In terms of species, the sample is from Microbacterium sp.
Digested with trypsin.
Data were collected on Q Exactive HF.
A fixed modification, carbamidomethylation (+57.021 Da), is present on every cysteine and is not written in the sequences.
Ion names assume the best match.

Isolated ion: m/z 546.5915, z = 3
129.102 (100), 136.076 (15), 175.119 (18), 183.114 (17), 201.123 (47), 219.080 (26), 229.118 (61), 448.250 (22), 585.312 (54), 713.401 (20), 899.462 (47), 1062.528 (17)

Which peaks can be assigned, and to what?
175.119 y1+ +R; 448.250 y4+ +SVS; 585.312 y5+ +H; 713.401 y6+ +K; 899.462 y8+ +GE; 1062.528 y9+ +Y; 229.118 b2+ +ID; 201.123 a2+; 219.080 internal-MS; 136.076 immonium Y

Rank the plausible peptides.
IDMSEYGEKHSVSR, 0.99

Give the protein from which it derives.
ATP-dependent chaperone ClpB (DC432_03450, A0A2T7WW17, Microbacterium testaceum), residues 487 to 500; number of other genes with the same peptide: 3.

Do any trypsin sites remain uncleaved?
1 in total, after K9.